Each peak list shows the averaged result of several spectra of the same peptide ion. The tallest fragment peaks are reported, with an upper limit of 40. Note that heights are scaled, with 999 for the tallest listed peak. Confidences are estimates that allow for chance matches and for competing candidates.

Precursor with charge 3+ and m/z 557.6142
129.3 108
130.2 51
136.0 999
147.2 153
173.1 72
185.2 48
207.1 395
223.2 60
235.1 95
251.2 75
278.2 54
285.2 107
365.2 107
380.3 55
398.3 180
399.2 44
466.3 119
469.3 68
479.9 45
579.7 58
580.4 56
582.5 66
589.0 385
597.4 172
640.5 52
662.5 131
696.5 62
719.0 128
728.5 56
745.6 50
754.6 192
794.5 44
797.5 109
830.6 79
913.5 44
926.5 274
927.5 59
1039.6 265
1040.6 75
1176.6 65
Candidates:
  YALFHLETVMTSMK (confidence 0.99)
Modifications: none | Intensity explained: 73% | Order not fixed by the main ion series: none
Matched peaks:
136.0,imm. Y
147.2,y1+
207.1,a2+
235.1,b2+
278.2,y2+
365.2,y3+
466.3,y4+
589.0,y10++
597.4,y5+
662.5,y11++
696.5,y6+
719.0,y12++
754.6,y13++
797.5,y7+
926.5,y8+
927.5,y8+ isotope
1039.6,y9+
1040.6,y9+ isotope
1176.6,y10+

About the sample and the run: This sample is of Zea mays origin. MS2 fragmentation method: HCD. Low-resolution MS/MS; allow 0.5 m/z on fragment masses.